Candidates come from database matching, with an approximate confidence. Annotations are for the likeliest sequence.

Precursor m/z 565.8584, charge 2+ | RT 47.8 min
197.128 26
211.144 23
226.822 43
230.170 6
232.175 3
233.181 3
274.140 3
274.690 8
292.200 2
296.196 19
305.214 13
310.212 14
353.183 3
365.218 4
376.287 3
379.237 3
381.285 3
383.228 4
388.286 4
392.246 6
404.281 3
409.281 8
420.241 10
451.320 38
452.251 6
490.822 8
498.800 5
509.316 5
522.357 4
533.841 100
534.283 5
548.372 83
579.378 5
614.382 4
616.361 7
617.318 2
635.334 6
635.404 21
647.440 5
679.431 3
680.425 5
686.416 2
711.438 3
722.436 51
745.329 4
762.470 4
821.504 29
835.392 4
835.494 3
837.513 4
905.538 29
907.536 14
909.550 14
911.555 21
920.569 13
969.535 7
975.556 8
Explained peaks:
211.144: b2
274.140: internal VSS
292.200: b3-H2O
296.196: internal PVV
305.214: intact tag
310.212: b3
381.285: a4
383.228: internal PVVS
409.281: b4
451.320: y1
509.316: y7++
548.372: y2
635.404: y3
722.436: y4
821.504: y5
920.569: y6
Call: IPVVSSPK[TMTpro], probability 0.99
Modifications: a TMTpro tag on K8 | Formula: C46[13C]7H92N10[15N]2O14 | Theoretical neutral mass: 1129.7032 Da | Mass error: -0.8 ppm | Backbone bonds with an ion: 7 of 7 | Observed mass: 1129.702 Da

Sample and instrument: Enzyme used for proteolysis: trypsin. The experiment used Orbitrap Fusion Lumos as its mass spectrometer.